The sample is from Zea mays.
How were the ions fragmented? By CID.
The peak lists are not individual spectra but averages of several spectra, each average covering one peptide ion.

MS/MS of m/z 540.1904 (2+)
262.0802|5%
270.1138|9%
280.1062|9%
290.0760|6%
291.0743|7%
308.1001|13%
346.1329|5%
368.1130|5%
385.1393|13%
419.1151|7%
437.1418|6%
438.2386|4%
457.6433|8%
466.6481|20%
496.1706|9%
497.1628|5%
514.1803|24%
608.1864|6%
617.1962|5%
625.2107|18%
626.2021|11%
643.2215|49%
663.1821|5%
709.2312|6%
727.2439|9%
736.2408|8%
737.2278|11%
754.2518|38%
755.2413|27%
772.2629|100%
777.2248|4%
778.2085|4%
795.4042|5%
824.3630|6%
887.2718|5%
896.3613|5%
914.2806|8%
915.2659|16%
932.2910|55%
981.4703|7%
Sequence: FC(cam)EEEDNH
Confidence: secure, 99%
Competing matches: none close
Modified residues: carbamidomethylation on C2; Molecular formula: C43H58N12O19S; Bonds covered: 6 of 7
Explained peaks: 262.0802 (internal C(cam)E-CO), 270.1138 (y(2)), 280.1062 (a(2)), 290.0760 (internal C(cam)E), 308.1001 (b(2)), 368.1130 (y(3)-NH3), 385.1393 (y(3)), 419.1151 (internal C(cam)EE), 437.1418 (b(3)), 457.6433 (y(7)-H2O++), 466.6481 (y(7)++), 496.1706 (y(4)-H2O), 514.1803 (y(4)), 625.2107 (y(5)-H2O), 626.2021 (y(5)-NH3), 643.2215 (y(5)), 754.2518 (y(6)-H2O), 755.2413 (y(6)-NH3), 772.2629 (y(6)), 914.2806 (y(7)-H2O), 915.2659 (y(7)-NH3), 932.2910 (y(7))